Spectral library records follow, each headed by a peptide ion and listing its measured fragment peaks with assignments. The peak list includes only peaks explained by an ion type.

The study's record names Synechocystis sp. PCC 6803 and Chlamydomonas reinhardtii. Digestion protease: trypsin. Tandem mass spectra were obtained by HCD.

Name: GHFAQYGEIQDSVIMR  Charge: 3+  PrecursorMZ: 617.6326
136.075=402 "immonium Y"
195.087=339 "b2"
242.149=387 "IQ internal"
342.154=408 "b3"
413.192=317 "b4"
419.243=622 "y3"
541.249=416 "b5"
720.369=999 "y6"
761.333=448 "b7"
831.404=600 "y7-NH3"
848.426=989 "y7"
890.375=960 "b8"
Conf.: 99%

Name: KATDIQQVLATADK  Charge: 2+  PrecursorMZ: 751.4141
129.102=999 "y1-H2O"
262.138=465 "y2"
333.175=491 "y3"
393.212=375 "b7++"
416.214=510 "b4"
434.227=300 "y4"
505.262=512 "y5"
529.294=319 "b5"
845.473=482 "y8"
973.534=323 "y9"
1086.614=293 "y10"
1302.689=352 "y12"
1373.723=359 "y13"
1374.726=430 "y13 iso1"
Conf.: 99%

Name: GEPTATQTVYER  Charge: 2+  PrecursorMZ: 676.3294
159.076=202 "a2"
171.112=372 "PT-CO internal"
175.119=141 "y1"
181.097=230 "PT-H2O internal"
187.071=136 "b2"
199.107=274 "PT internal"
252.133=206 "PTA-H2O internal"
270.144=75 "PTA internal"
467.226=159 "y3"
566.294=108 "y4"
574.289=304 "y10-H2O++"
583.293=631 "y10++"
667.339=287 "y5"
795.396=278 "y6"
896.445=696 "y7"
967.481=999 "y8"
1068.528=621 "y9"
1165.582=393 "y10"
Conf.: 99%

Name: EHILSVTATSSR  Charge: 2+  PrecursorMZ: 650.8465
175.118=222 "y1"
249.098=306 "b2-H2O"
267.108=999 "b2"
380.191=495 "b3"
622.315=265 "y6"
721.384=230 "y7"
808.413=756 "y8"
921.497=868 "y9"
1034.583=647 "y10"
Conf.: 99%